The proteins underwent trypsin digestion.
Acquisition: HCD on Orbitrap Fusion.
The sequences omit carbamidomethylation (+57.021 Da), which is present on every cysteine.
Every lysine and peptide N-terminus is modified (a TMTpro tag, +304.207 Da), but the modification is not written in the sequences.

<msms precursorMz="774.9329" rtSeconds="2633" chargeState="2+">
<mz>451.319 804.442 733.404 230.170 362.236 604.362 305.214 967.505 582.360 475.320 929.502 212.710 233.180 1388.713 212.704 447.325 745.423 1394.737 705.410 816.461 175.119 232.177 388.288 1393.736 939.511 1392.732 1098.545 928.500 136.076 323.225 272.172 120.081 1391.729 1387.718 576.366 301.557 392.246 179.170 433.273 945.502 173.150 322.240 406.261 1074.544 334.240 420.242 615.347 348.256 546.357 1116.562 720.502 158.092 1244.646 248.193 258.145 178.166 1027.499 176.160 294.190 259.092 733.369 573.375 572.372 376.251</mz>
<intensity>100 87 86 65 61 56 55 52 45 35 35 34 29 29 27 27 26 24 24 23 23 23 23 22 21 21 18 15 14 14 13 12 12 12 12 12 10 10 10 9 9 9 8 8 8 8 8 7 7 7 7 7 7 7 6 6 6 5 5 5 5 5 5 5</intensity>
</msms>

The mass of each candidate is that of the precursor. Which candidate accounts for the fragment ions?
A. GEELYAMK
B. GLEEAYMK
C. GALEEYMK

B; GLEEAYMK. Matches (b and y ions) = 7 for A, 13 for B and 9 for C.

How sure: 0.99
Fragment assignments: Y immonium 136.08 | int EE 259.09 | cleaved tag 305.21 | a1 334.24 | b1 362.24 | a2 447.33 | y1 451.32 | b2 475.32 | a3 576.37 | y2 582.36 | b3 604.36 | a4 705.41 | b4 733.40 | y3 745.42 | b5 804.44 | y4 816.46 | a6 939.51 | y5 945.50 | b6 967.51 | y6 1074.54 | b7 1098.55